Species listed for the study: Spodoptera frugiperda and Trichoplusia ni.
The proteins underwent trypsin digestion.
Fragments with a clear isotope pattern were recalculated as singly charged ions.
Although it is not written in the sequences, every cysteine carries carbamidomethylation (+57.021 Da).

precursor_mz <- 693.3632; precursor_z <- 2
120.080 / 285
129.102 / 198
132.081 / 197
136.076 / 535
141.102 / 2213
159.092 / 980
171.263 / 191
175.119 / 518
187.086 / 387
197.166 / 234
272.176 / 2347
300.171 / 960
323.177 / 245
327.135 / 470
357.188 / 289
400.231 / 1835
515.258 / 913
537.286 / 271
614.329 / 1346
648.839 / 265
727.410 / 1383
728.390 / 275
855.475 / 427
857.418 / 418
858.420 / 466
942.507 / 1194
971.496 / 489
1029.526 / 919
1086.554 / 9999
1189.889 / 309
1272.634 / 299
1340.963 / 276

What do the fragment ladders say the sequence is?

The neutral mass calculated from the precursor m/z 693.3632 and charge 2+ is 1384.712 Da.

In the y series, reading runs from the C-terminus and begins at water plus a proton (19.018):
y1 175.119: +156.101 = R
y2 272.176: +97.057 = P
y3 400.231: +128.055 = Q
y4 515.258: +115.027 = D
y5 614.329: +99.071 = V
y6 727.410: +113.081 = L/I
y7 855.475: +128.065 = Q
y8 942.507: +87.032 = S
y9 1029.526: +87.019 = S
y10 1086.554: +57.028 = G
y11 1272.634: +186.080 = W
Gap from the last y ion to MH+: 113.09 = L/I

Stepping through the b ions from the N-terminus, beginning from a proton (1.007):
b2 300.171: +299.164 = tentatively L/I + W, order unknown
b3 357.188: +57.017 = G

The matching sequence is IWGSSQLVDQPR, which has a calculated mass of 1384.710 Da. The mass differences alone cannot distinguish L from I.

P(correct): 0.99
Annotated peaks:
* 159.09 = immonium W
* 175.12 = y1
* 272.18 = y2
* 300.17 = b2
* 357.19 = b3
* 400.23 = y3
* 515.26 = y4
* 614.33 = y5
* 727.41 = y6
* 855.48 = y7
* 942.51 = y8
* 1029.53 = y9
* 1086.55 = y10
* 1272.63 = y11